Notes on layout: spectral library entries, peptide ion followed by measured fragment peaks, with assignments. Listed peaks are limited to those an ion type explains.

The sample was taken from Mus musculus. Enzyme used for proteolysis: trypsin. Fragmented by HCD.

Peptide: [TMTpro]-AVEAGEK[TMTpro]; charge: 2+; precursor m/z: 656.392
305.214	358	tag ion
348.256	182	a1+
376.251	999	b1+
447.326	109	a2+
451.320	660	y1+
475.320	592	b2+
576.367	71	a3+
580.361	185	y2+
604.362	781	b3+
637.384	628	y3+
647.384	230	prec-H2O++
675.399	471	b4+
708.421	802	y4+
732.421	206	b5+
819.455	114	y5-H2O+
837.463	691	y5+
861.463	630	b6+
936.531	688	y6+
ID confidence: firm, 99%

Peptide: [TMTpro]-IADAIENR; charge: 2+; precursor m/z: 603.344
158.092	85	y1-NH3+
175.119	470	y1+
272.135	216	y2-NH3+
289.162	999	y2+
305.214	117	tag ion
390.303	130	a1+
401.178	81	y3-NH3+
418.204	49	y3+
418.298	365	b1+
489.335	154	b2+
594.341	129	prec-H2O++
594.831	305	prec-NH3++
675.400	555	b4+
700.325	48	y6-NH3+
717.353	120	y6+
760.490	47	a5+
788.389	401	y7+
788.483	370	b5+
889.532	44	a6+
917.526	681	b6+
1031.564	100	b7+
ID confidence: firm, 99%

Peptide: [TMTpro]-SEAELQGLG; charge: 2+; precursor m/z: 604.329
158.092	32	int(QG-CO)
171.112	61	y2-H2O+
186.087	72	int(QG)
189.123	41	y2+
201.087	18	int(EA)
242.150	80	int(LQ)
246.145	22	y3+
299.171	54	int(LQG)
356.192	34	y4-H2O+
392.246	23	b1+
521.289	111	b2+
574.316	21	b3-H2O+
592.326	198	b3+
693.374	55	a4+
703.356	39	b4-H2O+
721.368	999	b4+
806.458	46	a5+
816.442	49	b5-H2O+
834.452	335	b5+
934.515	23	a6+
962.510	135	b6+
1002.504	32	b7-NH3+
1019.532	271	b7+
ID confidence: firm, 99%

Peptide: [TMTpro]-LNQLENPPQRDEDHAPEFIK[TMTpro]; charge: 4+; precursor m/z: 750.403
120.081	999	immonium F
374.170	188	int(PEF)
418.298	139	b1+
451.320	715	y1+
469.288	282	y5++
564.404	437	y2+
660.399	221	b3+
711.470	439	y3+
840.516	163	y4+
927.469	360	b13++
927.969	569	b13++ M+1
937.567	536	y5+
995.997	139	b14++
1016.566	119	b6+
1031.517	128	b15++
1113.551	94	y16++
ID confidence: firm, 99%

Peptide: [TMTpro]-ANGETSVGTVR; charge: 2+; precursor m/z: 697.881
158.092	120	y1-NH3+
175.119	999	y1+
257.161	188	y2-NH3+
274.187	97	y2+
305.214	170	tag ion
348.256	174	a1+
376.251	495	b1+
415.230	203	y4-NH3+
432.256	157	y4+
490.295	192	b2+
531.325	97	y5+
547.316	112	b3+
618.356	160	y6+
648.364	96	a4+
676.358	551	b4+
688.877	625	prec-H2O++
689.368	737	prec-NH3++
719.404	821	y7+
777.408	240	b5+
846.428	196	b6-H2O+
848.446	91	y8+
864.439	438	b6+
905.469	379	y9+
945.496	158	b7-H2O+
963.506	313	b7+
1002.483	169	y10-NH3+
1019.511	704	y10+
1103.563	154	b9-H2O+
1121.575	268	b9+
1202.635	116	b10-H2O+
ID confidence: firm, 99%

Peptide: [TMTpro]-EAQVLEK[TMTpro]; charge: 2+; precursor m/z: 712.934
305.214	271	tag ion
406.262	158	a1+
434.257	841	b1+
451.320	854	y1+
477.300	73	a2+
505.295	458	b2+
562.353	55	y2-H2O+
580.362	584	y2+
605.358	135	a3+
633.353	999	b3+
693.447	747	y3+
703.930	256	prec-H2O++
704.424	309	prec-NH3++
732.421	971	b4+
792.515	444	y4+
817.510	82	a5+
845.506	680	b5+
903.549	85	y5-NH3+
920.574	293	y5+
946.554	62	a6+
974.547	868	b6+
991.610	607	y6+
ID confidence: firm, 99%